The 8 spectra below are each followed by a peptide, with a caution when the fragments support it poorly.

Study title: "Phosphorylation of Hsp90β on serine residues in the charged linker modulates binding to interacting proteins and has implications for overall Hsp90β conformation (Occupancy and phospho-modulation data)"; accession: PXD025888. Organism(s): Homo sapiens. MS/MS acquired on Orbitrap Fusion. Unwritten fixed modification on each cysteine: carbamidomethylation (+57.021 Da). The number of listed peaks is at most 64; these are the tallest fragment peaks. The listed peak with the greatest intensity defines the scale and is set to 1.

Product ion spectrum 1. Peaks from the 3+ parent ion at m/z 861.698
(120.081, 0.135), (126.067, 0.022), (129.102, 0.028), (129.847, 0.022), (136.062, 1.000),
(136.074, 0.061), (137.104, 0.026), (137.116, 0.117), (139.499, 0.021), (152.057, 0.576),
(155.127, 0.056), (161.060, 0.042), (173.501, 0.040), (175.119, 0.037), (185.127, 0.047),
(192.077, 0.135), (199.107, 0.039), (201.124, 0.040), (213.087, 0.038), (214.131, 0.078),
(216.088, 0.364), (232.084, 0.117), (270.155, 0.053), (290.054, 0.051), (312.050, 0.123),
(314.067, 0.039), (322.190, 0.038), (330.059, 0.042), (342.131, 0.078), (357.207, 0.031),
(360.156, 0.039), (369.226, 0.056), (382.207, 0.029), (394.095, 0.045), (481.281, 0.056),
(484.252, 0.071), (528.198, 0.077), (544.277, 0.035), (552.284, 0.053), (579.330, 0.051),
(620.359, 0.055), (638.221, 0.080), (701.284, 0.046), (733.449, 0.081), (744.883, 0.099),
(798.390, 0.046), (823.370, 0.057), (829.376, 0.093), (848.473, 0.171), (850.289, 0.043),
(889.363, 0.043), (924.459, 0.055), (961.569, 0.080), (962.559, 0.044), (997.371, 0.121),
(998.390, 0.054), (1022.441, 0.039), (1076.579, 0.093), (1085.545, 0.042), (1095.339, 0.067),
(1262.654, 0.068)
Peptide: DGSGDS(ph)HPDFPEDADIDLK(+8)DVDK(+8) (low); DGS(ph)GDSHPDFPEDADIDLK(+8)DVDK(+8) (low)
Fragment ions (top candidate):
(120.081, 0.135) = immonium F, (126.067, 0.022) = n/a, (129.102, 0.028) = n/a, (129.847, 0.022) = n/a, (136.062, 1.000) = n/a,
(136.074, 0.061) = n/a, (137.104, 0.026) = n/a, (137.116, 0.117) = y1-18, (139.499, 0.021) = n/a, (152.057, 0.576) = n/a,
(155.127, 0.056) = y1, (161.060, 0.042) = n/a, (173.501, 0.040) = n/a, (175.119, 0.037) = n/a, (185.127, 0.047) = n/a,
(192.077, 0.135) = n/a, (199.107, 0.039) = n/a, (201.124, 0.040) = n/a, (213.087, 0.038) = n/a, (214.131, 0.078) = n/a,
(216.088, 0.364) = n/a, (232.084, 0.117) = n/a, (270.155, 0.053) = y2, (290.054, 0.051) = n/a, (312.050, 0.123) = n/a,
(314.067, 0.039) = n/a, (322.190, 0.038) = n/a, (330.059, 0.042) = n/a, (342.131, 0.078) = PED internal, (357.207, 0.031) = n/a,
(360.156, 0.039) = PDF internal, (369.226, 0.056) = y3, (382.207, 0.029) = n/a, (394.095, 0.045) = n/a, (481.281, 0.056) = y8^2+,
(484.252, 0.071) = y4, (528.198, 0.077) = PEDAD internal, (544.277, 0.035) = n/a, (552.284, 0.053) = n/a, (579.330, 0.051) = n/a,
(620.359, 0.055) = y5, (638.221, 0.080) = b7-98, (701.284, 0.046) = PDFPED internal, (733.449, 0.081) = y6, (744.883, 0.099) = y13^2+,
(798.390, 0.046) = n/a, (823.370, 0.057) = y22^3+, (829.376, 0.093) = n/a, (848.473, 0.171) = y7, (850.289, 0.043) = b9-98,
(889.363, 0.043) = n/a, (924.459, 0.055) = y16^2+, (961.569, 0.080) = y8, (962.559, 0.044) = y8 13C, (997.371, 0.121) = b10-98,
(998.390, 0.054) = b10-98 13C, (1022.441, 0.039) = n/a, (1076.579, 0.093) = y9, (1085.545, 0.042) = n/a, (1095.339, 0.067) = b10,
(1262.654, 0.068) = y11

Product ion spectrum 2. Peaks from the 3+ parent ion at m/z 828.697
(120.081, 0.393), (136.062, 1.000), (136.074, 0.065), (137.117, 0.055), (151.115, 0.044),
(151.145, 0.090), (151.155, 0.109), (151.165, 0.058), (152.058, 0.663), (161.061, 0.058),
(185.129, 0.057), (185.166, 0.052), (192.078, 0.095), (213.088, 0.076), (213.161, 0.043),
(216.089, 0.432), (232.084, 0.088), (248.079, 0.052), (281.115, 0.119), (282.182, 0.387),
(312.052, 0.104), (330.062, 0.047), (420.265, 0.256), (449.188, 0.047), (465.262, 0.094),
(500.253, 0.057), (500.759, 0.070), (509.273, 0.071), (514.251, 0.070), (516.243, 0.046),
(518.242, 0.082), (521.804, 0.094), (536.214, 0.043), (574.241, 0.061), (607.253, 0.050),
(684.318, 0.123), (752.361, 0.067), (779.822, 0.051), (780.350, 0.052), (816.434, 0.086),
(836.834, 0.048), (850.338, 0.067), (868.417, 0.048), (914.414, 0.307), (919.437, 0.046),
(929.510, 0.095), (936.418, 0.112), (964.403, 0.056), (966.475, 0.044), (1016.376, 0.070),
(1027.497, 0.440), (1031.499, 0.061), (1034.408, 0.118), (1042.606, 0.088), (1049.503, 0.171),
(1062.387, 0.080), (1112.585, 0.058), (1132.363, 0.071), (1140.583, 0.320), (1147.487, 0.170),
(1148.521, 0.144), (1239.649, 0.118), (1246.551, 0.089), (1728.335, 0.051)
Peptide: GR(+10)LT(ph)PSPDIIVLS(ph)DNEASS(ph)PR(+10) (high); GR(+10)LTPS(ph)PDIIVLS(ph)DNEASS(ph)PR(+10) (very low)
Monoisotopic mass: 2483.0651 Da | Explained intensity: 48% | Residues the ladder does not order: G1-T4, P5-D8, S13-D14, N15-E16
Fragment ions (top candidate):
(120.081, 0.393) = n/a, (136.062, 1.000) = n/a, (136.074, 0.065) = n/a, (137.117, 0.055) = n/a, (151.115, 0.044) = n/a,
(151.145, 0.090) = n/a, (151.155, 0.109) = n/a, (151.165, 0.058) = n/a, (152.058, 0.663) = n/a, (161.061, 0.058) = n/a,
(185.129, 0.057) = y1, (185.166, 0.052) = IV-28 internal, (192.078, 0.095) = n/a, (213.088, 0.076) = PD internal, (213.161, 0.043) = IV internal,
(216.089, 0.432) = y3-18^2+, (232.084, 0.088) = n/a, (248.079, 0.052) = n/a, (281.115, 0.119) = n/a, (282.182, 0.387) = y2,
(312.052, 0.104) = n/a, (330.062, 0.047) = n/a, (420.265, 0.256) = b4-98, (449.188, 0.047) = y3, (465.262, 0.094) = b9-98^2+,
(500.253, 0.057) = n/a, (500.759, 0.070) = n/a, (509.273, 0.071) = y5-98, (514.251, 0.070) = b9^2+, (516.243, 0.046) = n/a,
(518.242, 0.082) = b4, (521.804, 0.094) = b10-98^2+, (536.214, 0.043) = y4, (574.241, 0.061) = y10-98^2+, (607.253, 0.050) = y5,
(684.318, 0.123) = b6-18, (752.361, 0.067) = y7-98, (779.822, 0.051) = n/a, (780.350, 0.052) = n/a, (816.434, 0.086) = b8-98,
(836.834, 0.048) = n/a, (850.338, 0.067) = y7, (868.417, 0.048) = n/a, (914.414, 0.307) = b8, (919.437, 0.046) = n/a,
(929.510, 0.095) = b9-98, (936.418, 0.112) = n/a, (964.403, 0.056) = n/a, (966.475, 0.044) = n/a, (1016.376, 0.070) = n/a,
(1027.497, 0.440) = b9, (1031.499, 0.061) = n/a, (1034.408, 0.118) = n/a, (1042.606, 0.088) = b10-98, (1049.503, 0.171) = n/a,
(1062.387, 0.080) = n/a, (1112.585, 0.058) = a10, (1132.363, 0.071) = y9, (1140.583, 0.320) = b10, (1147.487, 0.170) = y10-98,
(1148.521, 0.144) = n/a, (1239.649, 0.118) = b11, (1246.551, 0.089) = y11-98, (1728.335, 0.051) = n/a

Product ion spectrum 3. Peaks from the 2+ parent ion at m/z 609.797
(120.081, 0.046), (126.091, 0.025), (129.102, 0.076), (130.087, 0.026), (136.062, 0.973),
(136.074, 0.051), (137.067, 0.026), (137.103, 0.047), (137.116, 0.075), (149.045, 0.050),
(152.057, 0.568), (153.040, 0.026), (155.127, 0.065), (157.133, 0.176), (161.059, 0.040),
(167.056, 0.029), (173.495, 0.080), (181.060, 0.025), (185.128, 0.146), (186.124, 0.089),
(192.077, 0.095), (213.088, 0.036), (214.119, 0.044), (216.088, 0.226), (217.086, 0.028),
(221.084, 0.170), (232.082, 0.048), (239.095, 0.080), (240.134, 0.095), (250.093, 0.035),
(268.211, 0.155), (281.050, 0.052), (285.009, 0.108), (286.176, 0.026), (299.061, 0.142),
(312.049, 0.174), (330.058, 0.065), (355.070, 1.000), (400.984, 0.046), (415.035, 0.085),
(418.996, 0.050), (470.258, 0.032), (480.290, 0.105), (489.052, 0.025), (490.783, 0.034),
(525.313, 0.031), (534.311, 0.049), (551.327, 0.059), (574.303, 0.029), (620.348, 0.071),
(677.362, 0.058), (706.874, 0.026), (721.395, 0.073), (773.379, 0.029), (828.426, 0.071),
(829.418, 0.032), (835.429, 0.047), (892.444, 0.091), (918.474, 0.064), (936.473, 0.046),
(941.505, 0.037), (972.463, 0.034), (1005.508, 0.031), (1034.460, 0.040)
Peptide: LATNTS(ph)APDLK(+8) (high); LATNT(ph)SAPDLK(+8) (very low)
Monoisotopic mass: 1217.5784 Da | Explained intensity: 15% | Residues the ladder does not order: L1-A2, N4-S6, P8-D9
Fragment ions (top candidate):
(120.081, 0.046) = n/a, (126.091, 0.025) = n/a, (129.102, 0.076) = n/a, (130.087, 0.026) = n/a, (136.062, 0.973) = n/a,
(136.074, 0.051) = n/a, (137.067, 0.026) = n/a, (137.103, 0.047) = n/a, (137.116, 0.075) = y1-18, (149.045, 0.050) = n/a,
(152.057, 0.568) = n/a, (153.040, 0.026) = n/a, (155.127, 0.065) = y1, (157.133, 0.176) = a2, (161.059, 0.040) = n/a,
(167.056, 0.029) = n/a, (173.495, 0.080) = n/a, (181.060, 0.025) = n/a, (185.128, 0.146) = b2, (186.124, 0.089) = n/a,
(192.077, 0.095) = n/a, (213.088, 0.036) = n/a, (214.119, 0.044) = n/a, (216.088, 0.226) = n/a, (217.086, 0.028) = n/a,
(221.084, 0.170) = n/a, (232.082, 0.048) = n/a, (239.095, 0.080) = n/a, (240.134, 0.095) = n/a, (250.093, 0.035) = n/a,
(268.211, 0.155) = y2, (281.050, 0.052) = n/a, (285.009, 0.108) = n/a, (286.176, 0.026) = b3, (299.061, 0.142) = n/a,
(312.049, 0.174) = n/a, (330.058, 0.065) = n/a, (355.070, 1.000) = n/a, (400.984, 0.046) = n/a, (415.035, 0.085) = n/a,
(418.996, 0.050) = n/a, (470.258, 0.032) = n/a, (480.290, 0.105) = y4, (489.052, 0.025) = n/a, (490.783, 0.034) = n/a,
(525.313, 0.031) = n/a, (534.311, 0.049) = n/a, (551.327, 0.059) = y5, (574.303, 0.029) = n/a, (620.348, 0.071) = y6-98,
(677.362, 0.058) = n/a, (706.874, 0.026) = n/a, (721.395, 0.073) = y7-98, (773.379, 0.029) = n/a, (828.426, 0.071) = n/a,
(829.418, 0.032) = n/a, (835.429, 0.047) = n/a, (892.444, 0.091) = n/a, (918.474, 0.064) = n/a, (936.473, 0.046) = n/a,
(941.505, 0.037) = n/a, (972.463, 0.034) = n/a, (1005.508, 0.031) = n/a, (1034.460, 0.040) = y9

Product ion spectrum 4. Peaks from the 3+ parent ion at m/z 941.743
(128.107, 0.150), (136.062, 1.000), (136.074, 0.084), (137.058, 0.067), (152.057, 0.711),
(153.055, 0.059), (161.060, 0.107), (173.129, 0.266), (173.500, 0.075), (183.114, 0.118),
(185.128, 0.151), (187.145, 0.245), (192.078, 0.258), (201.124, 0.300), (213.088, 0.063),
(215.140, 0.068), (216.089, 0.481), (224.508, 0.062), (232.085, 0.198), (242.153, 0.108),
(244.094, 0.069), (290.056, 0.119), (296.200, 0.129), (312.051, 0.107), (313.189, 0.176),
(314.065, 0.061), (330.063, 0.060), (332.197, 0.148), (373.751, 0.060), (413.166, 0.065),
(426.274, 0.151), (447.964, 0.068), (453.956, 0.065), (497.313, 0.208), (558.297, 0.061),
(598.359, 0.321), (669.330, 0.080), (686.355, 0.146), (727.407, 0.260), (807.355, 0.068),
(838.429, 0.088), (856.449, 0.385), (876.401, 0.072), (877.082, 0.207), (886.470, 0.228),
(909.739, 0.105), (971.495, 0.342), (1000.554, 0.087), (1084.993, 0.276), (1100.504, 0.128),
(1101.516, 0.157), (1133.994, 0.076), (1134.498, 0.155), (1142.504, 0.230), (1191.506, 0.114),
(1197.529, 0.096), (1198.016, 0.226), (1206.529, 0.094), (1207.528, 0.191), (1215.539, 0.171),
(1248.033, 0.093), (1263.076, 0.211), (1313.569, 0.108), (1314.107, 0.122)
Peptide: VTLQDYR(+10)LPDS(ph)DDDEDEETAIQR(+10) (very high)
Monoisotopic mass: 2822.2034 Da | Explained intensity: 51% | Residues the ladder does not order: V1-T2, L3-Q4, Y6-R7, L8-D13
Fragment ions:
(128.107, 0.150) = n/a, (136.062, 1.000) = n/a, (136.074, 0.084) = immonium Y, (137.058, 0.067) = n/a, (152.057, 0.711) = n/a,
(153.055, 0.059) = n/a, (161.060, 0.107) = n/a, (173.129, 0.266) = a2, (173.500, 0.075) = n/a, (183.114, 0.118) = b2-18,
(185.128, 0.151) = y1, (187.145, 0.245) = TL-28 internal, (192.078, 0.258) = n/a, (201.124, 0.300) = b2, (213.088, 0.063) = PD internal,
(215.140, 0.068) = TL internal, (216.089, 0.481) = n/a, (224.508, 0.062) = n/a, (232.085, 0.198) = n/a, (242.153, 0.108) = LQ internal,
(244.094, 0.069) = QD internal, (290.056, 0.119) = n/a, (296.200, 0.129) = b3-18, (312.051, 0.107) = n/a, (313.189, 0.176) = y2,
(314.065, 0.061) = n/a, (330.063, 0.060) = n/a, (332.197, 0.148) = n/a, (373.751, 0.060) = n/a, (413.166, 0.065) = n/a,
(426.274, 0.151) = y3, (447.964, 0.068) = n/a, (453.956, 0.065) = n/a, (497.313, 0.208) = y4, (558.297, 0.061) = DYR(+10)L internal,
(598.359, 0.321) = y5, (669.330, 0.080) = n/a, (686.355, 0.146) = n/a, (727.407, 0.260) = y6, (807.355, 0.068) = n/a,
(838.429, 0.088) = y7-18, (856.449, 0.385) = y7, (876.401, 0.072) = n/a, (877.082, 0.207) = n/a, (886.470, 0.228) = b7,
(909.739, 0.105) = n/a, (971.495, 0.342) = y8, (1000.554, 0.087) = n/a, (1084.993, 0.276) = y18-98^2+, (1100.504, 0.128) = y9,
(1101.516, 0.157) = y9 13C, (1133.994, 0.076) = y18^2+, (1134.498, 0.155) = y18^2+ 13C, (1142.504, 0.230) = y19-98^2+, (1191.506, 0.114) = y19^2+,
(1197.529, 0.096) = y10-18, (1198.016, 0.226) = n/a, (1206.529, 0.094) = y20-98^2+, (1207.528, 0.191) = n/a, (1215.539, 0.171) = y10,
(1248.033, 0.093) = n/a, (1263.076, 0.211) = y21-98^2+, (1313.569, 0.108) = y11-17, (1314.107, 0.122) = n/a

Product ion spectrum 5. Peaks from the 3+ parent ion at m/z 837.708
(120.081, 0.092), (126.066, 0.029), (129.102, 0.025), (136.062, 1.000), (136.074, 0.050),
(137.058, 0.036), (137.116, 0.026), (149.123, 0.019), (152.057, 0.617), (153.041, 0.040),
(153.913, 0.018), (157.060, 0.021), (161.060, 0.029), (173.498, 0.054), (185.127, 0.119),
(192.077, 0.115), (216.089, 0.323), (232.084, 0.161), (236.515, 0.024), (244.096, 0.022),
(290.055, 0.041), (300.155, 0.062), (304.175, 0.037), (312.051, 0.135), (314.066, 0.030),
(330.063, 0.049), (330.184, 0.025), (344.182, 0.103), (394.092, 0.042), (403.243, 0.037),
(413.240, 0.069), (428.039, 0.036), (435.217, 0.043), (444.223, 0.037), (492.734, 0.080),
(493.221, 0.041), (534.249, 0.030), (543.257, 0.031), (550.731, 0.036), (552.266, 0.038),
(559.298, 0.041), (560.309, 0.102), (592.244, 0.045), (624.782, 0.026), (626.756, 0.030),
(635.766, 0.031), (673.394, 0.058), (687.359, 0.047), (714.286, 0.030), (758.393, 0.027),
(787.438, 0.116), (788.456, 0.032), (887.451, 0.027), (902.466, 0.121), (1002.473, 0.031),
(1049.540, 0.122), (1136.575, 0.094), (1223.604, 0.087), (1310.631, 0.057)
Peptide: HR(+10)VSS(ph)QAEDTSSSFDNLFIDR(+10) (low); HR(+10)VS(ph)SQAEDTSSSFDNLFIDR(+10) (low)
Fragment ions (top candidate):
(120.081, 0.092) = immonium F, (126.066, 0.029) = n/a, (129.102, 0.025) = n/a, (136.062, 1.000) = n/a, (136.074, 0.050) = n/a,
(137.058, 0.036) = n/a, (137.116, 0.026) = n/a, (149.123, 0.019) = n/a, (152.057, 0.617) = n/a, (153.041, 0.040) = n/a,
(153.913, 0.018) = n/a, (157.060, 0.021) = n/a, (161.060, 0.029) = n/a, (173.498, 0.054) = n/a, (185.127, 0.119) = y1,
(192.077, 0.115) = n/a, (216.089, 0.323) = n/a, (232.084, 0.161) = n/a, (236.515, 0.024) = n/a, (244.096, 0.022) = n/a,
(290.055, 0.041) = n/a, (300.155, 0.062) = y2, (304.175, 0.037) = b2, (312.051, 0.135) = n/a, (314.066, 0.030) = n/a,
(330.063, 0.049) = n/a, (330.184, 0.025) = n/a, (344.182, 0.103) = b6-98^2+, (394.092, 0.042) = n/a, (403.243, 0.037) = b3,
(413.240, 0.069) = y3, (428.039, 0.036) = n/a, (435.217, 0.043) = n/a, (444.223, 0.037) = b8-98^2+, (492.734, 0.080) = n/a,
(493.221, 0.041) = b8^2+, (534.249, 0.030) = n/a, (543.257, 0.031) = n/a, (550.731, 0.036) = b9^2+, (552.266, 0.038) = b10-98^2+,
(559.298, 0.041) = b5-98, (560.309, 0.102) = y4, (592.244, 0.045) = b10-18^2+, (624.782, 0.026) = n/a, (626.756, 0.030) = n/a,
(635.766, 0.031) = b11-18^2+, (673.394, 0.058) = y5, (687.359, 0.047) = b6-98, (714.286, 0.030) = n/a, (758.393, 0.027) = b7-98,
(787.438, 0.116) = y6, (788.456, 0.032) = n/a, (887.451, 0.027) = b8-98, (902.466, 0.121) = y7, (1002.473, 0.031) = b9-98,
(1049.540, 0.122) = y8, (1136.575, 0.094) = y9, (1223.604, 0.087) = y10, (1310.631, 0.057) = y11

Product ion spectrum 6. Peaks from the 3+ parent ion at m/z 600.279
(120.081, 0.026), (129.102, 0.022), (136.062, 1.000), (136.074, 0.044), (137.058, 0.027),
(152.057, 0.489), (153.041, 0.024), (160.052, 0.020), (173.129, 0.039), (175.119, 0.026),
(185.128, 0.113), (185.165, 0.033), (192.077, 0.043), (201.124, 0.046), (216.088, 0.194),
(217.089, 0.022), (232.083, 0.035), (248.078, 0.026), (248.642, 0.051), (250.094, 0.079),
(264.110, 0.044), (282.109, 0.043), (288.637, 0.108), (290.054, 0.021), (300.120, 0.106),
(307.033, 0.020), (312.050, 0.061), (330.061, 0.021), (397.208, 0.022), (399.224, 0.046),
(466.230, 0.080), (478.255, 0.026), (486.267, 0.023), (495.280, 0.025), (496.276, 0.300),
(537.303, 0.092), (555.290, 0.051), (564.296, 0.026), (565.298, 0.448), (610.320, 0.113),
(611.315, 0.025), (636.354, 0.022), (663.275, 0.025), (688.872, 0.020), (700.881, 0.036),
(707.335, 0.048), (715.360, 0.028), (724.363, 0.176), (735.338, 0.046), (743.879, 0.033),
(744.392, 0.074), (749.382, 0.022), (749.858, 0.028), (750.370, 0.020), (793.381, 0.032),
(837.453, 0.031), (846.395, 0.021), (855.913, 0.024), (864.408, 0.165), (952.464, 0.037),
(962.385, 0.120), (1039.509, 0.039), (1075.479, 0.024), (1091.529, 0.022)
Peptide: R(+10)TES(ph)VPSDINNPVDR(+10) (very high)
Monoisotopic mass: 1797.8161 Da | Explained intensity: 39% | Residues the ladder does not order: R1-E3, S4-V5, S7-D8, V13-D14
Fragment ions:
(120.081, 0.026) = n/a, (129.102, 0.022) = n/a, (136.062, 1.000) = n/a, (136.074, 0.044) = n/a, (137.058, 0.027) = n/a,
(152.057, 0.489) = n/a, (153.041, 0.024) = n/a, (160.052, 0.020) = n/a, (173.129, 0.039) = n/a, (175.119, 0.026) = n/a,
(185.128, 0.113) = y1, (185.165, 0.033) = n/a, (192.077, 0.043) = n/a, (201.124, 0.046) = n/a, (216.088, 0.194) = n/a,
(217.089, 0.022) = n/a, (232.083, 0.035) = n/a, (248.078, 0.026) = n/a, (248.642, 0.051) = y4^2+, (250.094, 0.079) = n/a,
(264.110, 0.044) = n/a, (282.109, 0.043) = PSD-18 internal, (288.637, 0.108) = n/a, (290.054, 0.021) = n/a, (300.120, 0.106) = PSD internal,
(307.033, 0.020) = n/a, (312.050, 0.061) = n/a, (330.061, 0.021) = n/a, (397.208, 0.022) = b3, (399.224, 0.046) = y3,
(466.230, 0.080) = b4-98, (478.255, 0.026) = n/a, (486.267, 0.023) = n/a, (495.280, 0.025) = n/a, (496.276, 0.300) = y4,
(537.303, 0.092) = n/a, (555.290, 0.051) = n/a, (564.296, 0.026) = n/a, (565.298, 0.448) = b5-98, (610.320, 0.113) = y5,
(611.315, 0.025) = y5 13C, (636.354, 0.022) = n/a, (663.275, 0.025) = b5, (688.872, 0.020) = n/a, (700.881, 0.036) = n/a,
(707.335, 0.048) = y6-17, (715.360, 0.028) = n/a, (724.363, 0.176) = y6, (735.338, 0.046) = n/a, (743.879, 0.033) = n/a,
(744.392, 0.074) = n/a, (749.382, 0.022) = b7-98, (749.858, 0.028) = n/a, (750.370, 0.020) = n/a, (793.381, 0.032) = n/a,
(837.453, 0.031) = y7, (846.395, 0.021) = n/a, (855.913, 0.024) = n/a, (864.408, 0.165) = b8-98, (952.464, 0.037) = n/a,
(962.385, 0.120) = b8, (1039.509, 0.039) = y9, (1075.479, 0.024) = b9, (1091.529, 0.022) = b10-98

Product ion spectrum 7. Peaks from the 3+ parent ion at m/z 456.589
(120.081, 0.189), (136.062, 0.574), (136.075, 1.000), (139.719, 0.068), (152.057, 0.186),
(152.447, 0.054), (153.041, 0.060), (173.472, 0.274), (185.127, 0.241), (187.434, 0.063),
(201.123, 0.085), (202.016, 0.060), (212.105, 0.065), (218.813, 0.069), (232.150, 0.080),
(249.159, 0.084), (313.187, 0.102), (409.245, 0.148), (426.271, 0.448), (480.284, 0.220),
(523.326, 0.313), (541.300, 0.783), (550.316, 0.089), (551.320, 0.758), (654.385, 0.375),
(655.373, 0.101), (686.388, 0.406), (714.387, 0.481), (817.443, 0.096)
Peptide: R(+10)LEAAYLDLQR(+10) (very high)
Monoisotopic mass: 1366.7472 Da | Explained intensity: 72% | Residues the ladder does not order: R1-E3
Fragment ions:
(120.081, 0.189) = n/a, (136.062, 0.574) = n/a, (136.075, 1.000) = immonium Y, (139.719, 0.068) = n/a, (152.057, 0.186) = n/a,
(152.447, 0.054) = n/a, (153.041, 0.060) = n/a, (173.472, 0.274) = n/a, (185.127, 0.241) = y1, (187.434, 0.063) = n/a,
(201.123, 0.085) = n/a, (202.016, 0.060) = n/a, (212.105, 0.065) = n/a, (218.813, 0.069) = n/a, (232.150, 0.080) = n/a,
(249.159, 0.084) = n/a, (313.187, 0.102) = y2, (409.245, 0.148) = b3, (426.271, 0.448) = y3, (480.284, 0.220) = b4,
(523.326, 0.313) = a5, (541.300, 0.783) = y4, (550.316, 0.089) = n/a, (551.320, 0.758) = b5, (654.385, 0.375) = y5,
(655.373, 0.101) = n/a, (686.388, 0.406) = a6, (714.387, 0.481) = b6, (817.443, 0.096) = y6

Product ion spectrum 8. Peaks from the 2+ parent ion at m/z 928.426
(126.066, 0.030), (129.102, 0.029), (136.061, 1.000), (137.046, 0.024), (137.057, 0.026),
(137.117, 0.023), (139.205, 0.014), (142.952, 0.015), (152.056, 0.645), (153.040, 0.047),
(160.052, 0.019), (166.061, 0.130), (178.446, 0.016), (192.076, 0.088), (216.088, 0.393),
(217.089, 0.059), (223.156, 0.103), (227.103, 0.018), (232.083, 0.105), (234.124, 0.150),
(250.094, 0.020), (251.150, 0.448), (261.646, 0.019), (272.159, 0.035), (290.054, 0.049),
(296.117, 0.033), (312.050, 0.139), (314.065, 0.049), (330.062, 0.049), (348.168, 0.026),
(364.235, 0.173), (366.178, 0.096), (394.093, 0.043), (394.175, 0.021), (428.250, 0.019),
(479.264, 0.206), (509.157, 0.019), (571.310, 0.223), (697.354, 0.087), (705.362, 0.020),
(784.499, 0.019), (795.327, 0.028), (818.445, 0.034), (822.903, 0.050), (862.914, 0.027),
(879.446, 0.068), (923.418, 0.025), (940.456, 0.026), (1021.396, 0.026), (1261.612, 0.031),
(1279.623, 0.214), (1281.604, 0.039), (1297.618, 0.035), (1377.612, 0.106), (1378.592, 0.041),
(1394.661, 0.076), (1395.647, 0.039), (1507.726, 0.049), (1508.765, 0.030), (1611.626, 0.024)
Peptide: IHIDPEIQDGS(ph)PTTSR(+10) (very high)
Monoisotopic mass: 1854.8388 Da | Explained intensity: 38% | Residues the ladder does not order: I1-H2, P5-E6, Q8-D9, G10-S11, P12-T14, S15-R16
Fragment ions:
(126.066, 0.030) = n/a, (129.102, 0.029) = n/a, (136.061, 1.000) = n/a, (137.046, 0.024) = n/a, (137.057, 0.026) = n/a,
(137.117, 0.023) = n/a, (139.205, 0.014) = n/a, (142.952, 0.015) = n/a, (152.056, 0.645) = n/a, (153.040, 0.047) = n/a,
(160.052, 0.019) = n/a, (166.061, 0.130) = n/a, (178.446, 0.016) = n/a, (192.076, 0.088) = n/a, (216.088, 0.393) = n/a,
(217.089, 0.059) = n/a, (223.156, 0.103) = a2, (227.103, 0.018) = n/a, (232.083, 0.105) = n/a, (234.124, 0.150) = n/a,
(250.094, 0.020) = n/a, (251.150, 0.448) = b2, (261.646, 0.019) = n/a, (272.159, 0.035) = y2, (290.054, 0.049) = n/a,
(296.117, 0.033) = n/a, (312.050, 0.139) = n/a, (314.065, 0.049) = n/a, (330.062, 0.049) = n/a, (348.168, 0.026) = n/a,
(364.235, 0.173) = b3, (366.178, 0.096) = HID internal, (394.093, 0.043) = n/a, (394.175, 0.021) = n/a, (428.250, 0.019) = n/a,
(479.264, 0.206) = b4, (509.157, 0.019) = n/a, (571.310, 0.223) = y5, (697.354, 0.087) = y7-98, (705.362, 0.020) = b6,
(784.499, 0.019) = n/a, (795.327, 0.028) = y7, (818.445, 0.034) = b7, (822.903, 0.050) = y15-98^2+, (862.914, 0.027) = n/a,
(879.446, 0.068) = p-98^2+, (923.418, 0.025) = n/a, (940.456, 0.026) = y9-98, (1021.396, 0.026) = y9-17, (1261.612, 0.031) = n/a,
(1279.623, 0.214) = y12-98, (1281.604, 0.039) = n/a, (1297.618, 0.035) = n/a, (1377.612, 0.106) = y12, (1378.592, 0.041) = y12 13C,
(1394.661, 0.076) = y13-98, (1395.647, 0.039) = y13-98 13C, (1507.726, 0.049) = y14-98, (1508.765, 0.030) = n/a, (1611.626, 0.024) = n/a